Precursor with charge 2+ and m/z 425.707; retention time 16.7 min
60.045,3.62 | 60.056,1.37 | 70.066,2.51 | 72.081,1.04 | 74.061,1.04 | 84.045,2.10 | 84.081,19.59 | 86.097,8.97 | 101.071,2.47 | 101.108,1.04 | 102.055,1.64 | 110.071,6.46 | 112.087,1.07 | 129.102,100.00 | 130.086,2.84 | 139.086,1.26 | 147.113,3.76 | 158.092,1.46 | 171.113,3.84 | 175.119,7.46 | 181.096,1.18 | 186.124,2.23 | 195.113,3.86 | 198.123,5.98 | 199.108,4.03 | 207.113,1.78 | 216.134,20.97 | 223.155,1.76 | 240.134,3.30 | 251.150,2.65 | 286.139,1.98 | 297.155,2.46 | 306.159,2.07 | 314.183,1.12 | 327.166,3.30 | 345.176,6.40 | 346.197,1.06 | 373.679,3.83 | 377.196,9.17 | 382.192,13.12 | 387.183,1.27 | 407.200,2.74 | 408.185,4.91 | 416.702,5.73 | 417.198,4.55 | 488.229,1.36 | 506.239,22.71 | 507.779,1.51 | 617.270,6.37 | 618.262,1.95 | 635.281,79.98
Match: SKEEAMR 0.99
Modifications: none
Cleavages seen: 6 of 6
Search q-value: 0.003
Source protein: Large ribosomal subunit protein uL5 (RPL11, P62913)
Organism: Homo sapiens
Neutral mass: 849.399 Da
Peptide ends: one end was not made by the enzyme
Residues the ladder does not order: none
Annotation:
60.045,3.62 "a1" | 60.056,1.37 "?" | 70.066,2.51 "?" | 72.081,1.04 "?" | 74.061,1.04 "?" | 84.045,2.10 "E-18 immonium" | 84.081,19.59 "K-17 immonium" | 86.097,8.97 "?" | 101.071,2.47 "?" | 101.108,1.04 "K immonium" | 102.055,1.64 "E immonium" | 110.071,6.46 "?" | 112.087,1.07 "R-17 immonium" | 129.102,100.00 "?" | 130.086,2.84 "?" | 139.086,1.26 "?" | 147.113,3.76 "?" | 158.092,1.46 "y1-17" | 171.113,3.84 "?" | 175.119,7.46 "y1" | 181.096,1.18 "?" | 186.124,2.23 "?" | 195.113,3.86 "?" | 198.123,5.98 "b2-18" | 199.108,4.03 "b2-17" | 207.113,1.78 "?" | 216.134,20.97 "b2" | 223.155,1.76 "?" | 240.134,3.30 "?" | 251.150,2.65 "?" | 286.139,1.98 "?" | 297.155,2.46 "?" | 306.159,2.07 "y2" | 314.183,1.12 "?" | 327.166,3.30 "b3-18" | 345.176,6.40 "b3" | 346.197,1.06 "?" | 373.679,3.83 "y6-17^2+" | 377.196,9.17 "y3" | 382.192,13.12 "y6^2+" | 387.183,1.27 "?" | 407.200,2.74 "?" | 408.185,4.91 "?" | 416.702,5.73 "precursor-18^2+" | 417.198,4.55 "precursor-17^2+" | 488.229,1.36 "y4-18" | 506.239,22.71 "y4" | 507.779,1.51 "?" | 617.270,6.37 "y5-18" | 618.262,1.95 "?" | 635.281,79.98 "y5"

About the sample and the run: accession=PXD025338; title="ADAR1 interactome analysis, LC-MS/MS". Taxonomy: Homo sapiens. The study examines how the E3 ubiquitin ligase SMURF2 regulates the RNA editing enzyme ADAR1p110 and its protein-protein interactions. Tagged ADAR1p110 or MYC-tagged proteins were immunoprecipitated from transduced HEK-293T cells and the co-purified proteins were identified by LC-MS/MS. Experimental condition: strain: HEK-293T; material: cells. Protein digestion was performed with trypsin. Fragmentation: HCD; instrument: Q Exactive.